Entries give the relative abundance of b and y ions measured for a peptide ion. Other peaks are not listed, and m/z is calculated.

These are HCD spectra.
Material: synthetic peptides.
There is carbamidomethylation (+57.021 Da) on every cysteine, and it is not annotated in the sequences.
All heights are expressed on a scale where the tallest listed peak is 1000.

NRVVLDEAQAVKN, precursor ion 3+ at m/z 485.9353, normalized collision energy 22
133.0608 (471) = y1
216.1343 (18) = y4²⁺
235.1477 (46) = b4²⁺
261.1557 (724) = y2
280.1635 (224) = y5²⁺
291.6897 (63) = b5²⁺
315.6821 (239) = y6²⁺
349.2032 (177) = b6²⁺
360.2242 (433) = y3
370.2197 (151) = b3
380.2034 (45) = y7²⁺
413.7245 (579) = b7²⁺
431.2613 (1000) = y4
437.7169 (52) = y8²⁺
449.2431 (569) = b8²⁺
469.2881 (801) = b4
494.2589 (42) = y9²⁺
513.2723 (393) = b9²⁺
548.7909 (647) = b10²⁺
559.3198 (846) = y5
582.3722 (482) = b5
598.3251 (118) = b11²⁺
630.3569 (381) = y6
662.3726 (49) = b12²⁺
697.3992 (413) = b6
759.3995 (112) = y7
826.4418 (750) = b7
874.4265 (156) = y8
897.4789 (312) = b8
987.5106 (21) = y9
1025.5375 (36) = b9
1096.5746 (100) = b10
1195.6429 (180) = b11

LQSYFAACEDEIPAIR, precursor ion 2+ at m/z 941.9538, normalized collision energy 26
175.1190 (117) = y1
242.1499 (347) = b2
288.2030 (45) = y2
329.1819 (199) = b3
456.2929 (1000) = y4
492.2453 (44) = b4
569.3770 (139) = y5
698.4196 (111) = y6
710.3508 (59) = b6
781.3879 (61) = b7
813.4465 (176) = y7
941.4186 (134) = b8
942.4891 (272) = y8
1102.5198 (648) = y9
1173.5569 (735) = y10
1244.5940 (756) = y11
1314.5306 (63) = b11
1391.6624 (458) = y12
1427.6147 (89) = b12
1554.7257 (165) = y13
1641.7577 (516) = y14

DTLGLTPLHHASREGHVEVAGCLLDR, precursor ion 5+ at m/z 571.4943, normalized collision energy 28
175.1190 (335) = y1
202.1186 (54) = y3²⁺
217.0819 (719) = b2
258.6606 (93) = y4²⁺
290.1459 (302) = y2
330.1660 (73) = b3
338.6760 (157) = y5²⁺
367.1867 (82) = y6²⁺
387.1874 (114) = b4
402.7053 (78) = y7²⁺
403.2299 (1000) = y3
452.2395 (52) = y8²⁺
500.2715 (46) = b5
510.2671 (36) = b14³⁺
516.3140 (698) = y4
529.2742 (71) = b15³⁺
543.2905 (101) = b10²⁺
566.2950 (113) = y10²⁺
574.9605 (71) = b16³⁺
590.2968 (84) = y16³⁺
607.9833 (65) = b17³⁺
676.3447 (285) = y5
681.6694 (172) = y18³⁺
684.0203 (66) = b19³⁺
698.3719 (88) = b7
719.3641 (63) = y19³⁺
727.8564 (71) = y13²⁺
733.3661 (592) = y6
751.7150 (919) = y20³⁺
785.3976 (381) = y21³⁺
804.4033 (373) = y7
842.0994 (337) = y23³⁺
903.4717 (180) = y8
953.4711 (153) = y17²⁺
1032.5143 (75) = y9

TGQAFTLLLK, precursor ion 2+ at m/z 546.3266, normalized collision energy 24
147.1128 (136) = y1
159.0764 (220) = b2
260.1969 (126) = y2
287.1350 (429) = b3
358.1721 (231) = b4
367.7442 (35) = y6²⁺
373.2809 (102) = y3
467.2920 (333) = y8²⁺
486.3650 (83) = y4
495.8028 (52) = y9²⁺
505.2405 (47) = b5
587.4127 (253) = y5
606.2882 (14) = b6
719.3723 (23) = b7
734.4811 (628) = y6
805.5182 (1000) = y7
832.4564 (39) = b8
933.5768 (168) = y8
945.5404 (29) = b9
990.5983 (105) = y9

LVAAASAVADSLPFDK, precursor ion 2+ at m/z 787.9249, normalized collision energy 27
147.1128 (233) = y1
213.1598 (333) = b2
284.1969 (458) = b3
355.2340 (264) = b4
426.2711 (133) = b5
506.2609 (1000) = y4
584.3402 (159) = b7
683.4086 (102) = b8
706.3770 (194) = y6
821.4039 (277) = y7
892.4411 (710) = y8
991.5095 (514) = y9
1062.5466 (436) = y10
1149.5786 (641) = y11
1220.6157 (419) = y12
1291.6528 (185) = y13
1362.6899 (402) = y14

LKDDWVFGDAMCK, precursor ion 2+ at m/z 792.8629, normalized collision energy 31
147.1128 (117) = y1
242.1863 (288) = b2
307.1435 (526) = y2
357.2133 (174) = b3
438.1839 (192) = y3
472.2402 (224) = b4
509.2210 (358) = y4
624.2480 (107) = y5
658.3195 (136) = b5
681.2695 (522) = y6
719.8101 (36) = b12²⁺
736.3209 (438) = y12²⁺
757.3879 (203) = b6
828.3379 (1000) = y7
904.4564 (104) = b7
927.4063 (595) = y8
1076.5048 (61) = b9
1113.4856 (287) = y9
1147.5419 (86) = b10
1228.5126 (196) = y10
1278.5823 (94) = b11
1343.5394 (700) = y11
1438.6130 (29) = b12

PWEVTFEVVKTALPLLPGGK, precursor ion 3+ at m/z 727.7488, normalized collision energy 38
147.1128 (43) = y1
204.1343 (95) = y2
261.1557 (144) = y3
284.1393 (241) = b2
341.2183 (16) = y7²⁺
358.2085 (1000) = y4
413.1819 (257) = b3
471.2926 (88) = y5
512.2504 (94) = b4
547.8502 (19) = y11²⁺
584.3766 (11) = y6
613.2980 (38) = b5
658.8479 (15) = b11²⁺
681.4294 (241) = y7
760.3665 (33) = b6
794.5134 (50) = y8
865.5505 (40) = y9
889.4091 (63) = b7
966.5983 (67) = y10
988.4775 (30) = b8
1087.5459 (17) = b9
1094.6932 (44) = y11
1193.7616 (38) = y12

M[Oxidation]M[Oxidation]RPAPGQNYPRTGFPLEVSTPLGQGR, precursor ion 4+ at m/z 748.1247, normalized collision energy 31
175.1190 (41) = y1
232.1404 (17) = y2
314.1823 (266) = y6²⁺
360.1990 (13) = y3
364.7061 (55) = y7²⁺
417.2205 (163) = y4
451.2046 (12) = b8²⁺
508.2260 (41) = b9²⁺
530.3045 (91) = y5
579.6047 (67) = b15³⁺
589.7577 (48) = b10²⁺
619.2690 (38) = b5
627.3461 (1000) = y12²⁺
627.3573 (1000) = y6
692.6645 (12) = b18³⁺
728.4050 (155) = y7
795.3692 (58) = b14²⁺
815.4370 (354) = y8
868.9034 (707) = b15²⁺
877.4333 (16) = b24³⁺
914.5054 (115) = y9
917.4298 (30) = b16²⁺
973.9718 (241) = b17²⁺
1038.4932 (395) = b18²⁺
1043.5480 (64) = y10
1088.0273 (35) = b19²⁺
1182.0671 (32) = b21²⁺

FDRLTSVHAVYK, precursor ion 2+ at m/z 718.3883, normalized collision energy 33
147.1128 (321) = y1
310.1761 (270) = y2
409.2445 (99) = y3
478.7511 (805) = b8²⁺
480.2816 (124) = y4
514.2696 (1000) = b9²⁺
563.8038 (348) = b10²⁺
587.3406 (96) = y10²⁺
617.3406 (62) = y5
645.3355 (91) = b11²⁺
720.3675 (47) = b6
819.4359 (266) = b7
956.4948 (112) = b8
1027.5320 (114) = b9
1126.6003 (115) = b10
1289.6637 (33) = b11